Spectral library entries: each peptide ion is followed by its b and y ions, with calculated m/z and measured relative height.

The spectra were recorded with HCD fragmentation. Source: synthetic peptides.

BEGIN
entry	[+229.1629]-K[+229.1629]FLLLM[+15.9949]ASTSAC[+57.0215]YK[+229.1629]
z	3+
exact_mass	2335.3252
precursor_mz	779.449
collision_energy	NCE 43
294.218, 14 b1++
367.752, 55 b2++
376.276, 58 y1
424.294, 100 b3++
480.836, 88 b4++
537.378, 54 b5++
539.339, 29 y2
587.428, 17 b1
610.896, 8 b6++
646.414, 2 b7++
699.370, 19 y3
734.497, 12 b2
770.407, 11 y4
847.581, 17 b3
857.439, 12 y5
958.487, 6 y6
960.665, 12 b4
1045.519, 6 y7
1073.749, 4 b5
1116.556, 3 y8
END

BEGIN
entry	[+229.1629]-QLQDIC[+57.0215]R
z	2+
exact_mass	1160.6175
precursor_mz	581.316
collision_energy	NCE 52
175.119, 79 y1
335.150, 19 y2
358.229, 100 b1
448.234, 52 y3
471.313, 36 b2
563.261, 6 y4
599.371, 15 b3
691.319, 3 y5
714.398, 42 b4
804.403, 4 y6
END

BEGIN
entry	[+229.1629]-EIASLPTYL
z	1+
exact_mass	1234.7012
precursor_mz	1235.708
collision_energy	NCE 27
295.165, 1 y2
359.213, 6 b1
472.297, 10 b2
493.266, 8 y4
543.334, 16 b3
606.350, 2 y5
630.366, 35 b4
743.450, 100 b5
840.503, 2 b6
941.551, 7 b7
1104.614, 8 b8
END

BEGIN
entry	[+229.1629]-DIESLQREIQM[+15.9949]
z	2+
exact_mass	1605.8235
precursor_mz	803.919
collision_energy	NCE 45
166.053, 5 y1
345.197, 100 b1
458.281, 24 b2
536.303, 19 b7++
587.324, 60 b3
600.825, 16 b8++
657.367, 10 b9++
674.356, 61 b4
721.396, 2 b10++
787.440, 24 b5
915.498, 14 b6
END

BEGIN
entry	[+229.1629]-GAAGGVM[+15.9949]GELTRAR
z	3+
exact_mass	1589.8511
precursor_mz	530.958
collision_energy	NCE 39
175.119, 32 y1
201.632, 11 y3++
246.156, 9 y2
252.156, 3 y4++
287.192, 6 b1
308.698, 28 y5++
358.229, 9 b2
373.219, 3 y6++
401.730, 17 y7++
429.266, 8 b3
475.248, 3 y8++
486.287, 41 b4
503.305, 7 y4
543.309, 100 b5
616.389, 8 y5
642.377, 53 b6
673.358, 5 b12++
708.877, 3 b13++
745.432, 2 y6
802.453, 6 y7
846.434, 1 b8
975.477, 2 b9
END

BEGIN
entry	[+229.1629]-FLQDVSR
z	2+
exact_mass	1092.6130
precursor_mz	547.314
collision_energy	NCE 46
175.119, 100 y1
262.151, 21 y2
361.219, 93 y3
377.239, 86 b1
476.246, 10 y4
490.323, 56 b2
604.305, 8 y5
618.381, 25 b3
717.389, 13 y6
733.408, 80 b4
832.477, 1 b5
END

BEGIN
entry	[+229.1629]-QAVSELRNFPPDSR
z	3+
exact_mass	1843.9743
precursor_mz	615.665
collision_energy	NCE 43
120.081, 11 F immonium
175.119, 24 y1
262.151, 100 y2
286.145, 2 y5++
358.229, 14 b1
377.178, 2 y3
429.266, 14 b2
474.231, 5 y4
507.301, 7 b7++
528.334, 11 b3
551.294, 4 y9++
564.322, 9 b8++
571.283, 10 y5
615.366, 14 b4
637.856, 4 b9++
686.383, 1 b10++
718.352, 3 y6
744.409, 13 b5
792.423, 5 b12++
832.395, 3 y7
835.939, 1 b13++
857.493, 2 b6
END